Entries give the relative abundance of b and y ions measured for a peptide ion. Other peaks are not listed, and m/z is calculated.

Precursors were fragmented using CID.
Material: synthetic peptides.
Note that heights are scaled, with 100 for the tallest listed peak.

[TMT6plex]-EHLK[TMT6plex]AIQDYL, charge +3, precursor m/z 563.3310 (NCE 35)
295.165[5] = y2+
483.810[22] = b4++
496.272[5] = b2+
519.329[100] = b5++
538.251[6] = y4+
575.871[33] = b6++
639.900[31] = b7++
697.414[59] = b8++
778.945[16] = b9++

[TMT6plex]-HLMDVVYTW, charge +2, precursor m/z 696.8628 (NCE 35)
205.097[5] = y1+
306.145[38] = y2+
363.694[12] = b4++
367.229[2] = b1+
413.228[35] = b5++
462.762[67] = b6++
469.208[19] = y3+
480.313[2] = b2+
544.294[75] = b7++
568.277[5] = y4+
594.818[89] = b8++
611.354[6] = b3+
667.345[2] = y5+
726.381[8] = b4+
825.449[38] = b5+
913.412[1] = y7+
924.517[100] = b6+
1087.581[71] = b7+
1188.628[10] = b8+

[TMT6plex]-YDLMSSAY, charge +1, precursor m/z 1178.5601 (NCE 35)
393.234[10] = b1+
508.260[100] = b2+
621.345[61] = b3+
752.385[81] = b4+
839.417[58] = b5+
926.449[70] = b6+
997.486[88] = b7+

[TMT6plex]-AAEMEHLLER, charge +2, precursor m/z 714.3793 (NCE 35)
301.207[34] = b1+
304.162[3] = y2+
372.244[19] = b2+
417.246[11] = y3+
449.718[61] = b6++
464.239[2] = y7++
501.287[37] = b3+
506.260[56] = b7++
528.761[4] = y8++
530.330[15] = y4+
562.802[19] = b8++
564.279[12] = y9++
627.323[23] = b9++
632.328[18] = b4+
667.389[100] = y5+
761.370[97] = b5+
796.431[15] = y6+
898.429[33] = b6+
927.472[52] = y7+
1011.513[26] = b7+
1056.514[23] = y8+
1124.597[19] = b8+
1127.551[40] = y9+
1253.640[71] = b9+

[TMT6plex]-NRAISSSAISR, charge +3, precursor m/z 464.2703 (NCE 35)
175.119[29] = y1+
250.661[16] = b2++
262.151[6] = y2+
286.179[6] = b3++
342.721[6] = b4++
344.213[10] = b1+
375.235[16] = y3+
386.237[29] = b5++
429.753[19] = b6++
446.272[100] = y4+
473.269[16] = b7++
508.788[61] = b8++
524.299[10] = y10++
533.304[29] = y5+
565.330[81] = b9++
571.351[13] = b3+
608.846[84] = b10++
620.336[29] = y6+
684.435[3] = b4+
707.368[23] = y7+
771.467[6] = b5+
820.452[6] = y8+
891.489[6] = y9+
1016.569[6] = b8+

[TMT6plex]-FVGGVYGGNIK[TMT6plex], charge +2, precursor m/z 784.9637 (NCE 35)
376.276[36] = y1+
377.239[55] = b1+
476.307[39] = b2+
489.360[14] = y2+
533.328[24] = b3+
590.350[35] = b4+
603.403[7] = y3+
660.424[19] = y4+
689.418[60] = b5+
717.446[57] = y5+
852.482[36] = b6+
880.509[79] = y6+
909.503[12] = b7+
966.525[9] = b8+
979.577[12] = y7+
1036.599[32] = y8+
1080.568[34] = b9+
1093.620[100] = y9+
1192.689[65] = y10+
1193.652[34] = b10+

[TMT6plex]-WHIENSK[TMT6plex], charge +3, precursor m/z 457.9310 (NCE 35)
277.158[17] = b2++
289.179[1] = y3++
333.700[20] = b3++
353.700[2] = y4++
376.276[19] = y1+
398.221[100] = b4++
410.242[6] = y5++
416.250[3] = b1+
463.308[19] = y2+
498.759[5] = b6++
553.308[87] = b2+
577.351[68] = y3+
666.393[12] = b3+
706.393[36] = y4+
795.435[3] = b4+
819.477[1] = y5+

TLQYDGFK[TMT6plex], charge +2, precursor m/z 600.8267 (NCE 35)
215.139[9] = b2+
343.198[21] = b3+
348.200[2] = y4++
376.276[63] = y1+
493.761[100] = y6++
506.261[16] = b4+
523.344[20] = y2+
550.303[5] = y7++
580.366[48] = y3+
621.288[20] = b5+
678.309[11] = b6+
695.393[36] = y4+
825.378[21] = b7+
858.456[59] = y5+
986.514[12] = y6+

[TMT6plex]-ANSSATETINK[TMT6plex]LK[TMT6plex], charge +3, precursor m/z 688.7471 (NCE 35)
301.207[14] = b1+
376.276[74] = y1+
415.250[14] = b2+
423.812[17] = y3++
480.834[33] = y4++
489.360[45] = y2+
502.282[10] = b3+
537.376[26] = y5++
587.900[69] = y6++
589.314[19] = b4+
652.421[48] = y7++
660.351[100] = b5+
702.945[21] = y8++
738.464[26] = y9++
761.399[17] = b6+
781.980[26] = y10++
788.441[74] = b11++
825.496[26] = y11++
844.983[57] = b12++
846.618[33] = y3+
882.517[45] = y12++
890.442[29] = b7+
960.661[36] = y4+
991.489[19] = b8+
1073.745[10] = y5+
1104.573[14] = b9+
1174.792[10] = y6+
1218.616[24] = b10+
1303.835[2] = y7+
1562.952[2] = y10+

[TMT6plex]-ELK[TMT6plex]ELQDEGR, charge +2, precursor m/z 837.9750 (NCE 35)
359.213[6] = b1+
361.183[53] = y3+
472.297[3] = b2+
476.210[5] = y4+
536.344[4] = b5++
600.374[5] = b6++
602.330[3] = y8++
604.269[4] = y5+
657.887[29] = b7++
658.872[38] = y9++
717.353[25] = y6+
722.408[10] = b8++
750.919[12] = b9++
846.395[3] = y7+
958.597[24] = b4+
1071.681[7] = b5+
1199.740[8] = b6+
1203.653[6] = y8+
1314.767[100] = b7+
1316.737[18] = y9+
1443.810[17] = b8+
1500.831[9] = b9+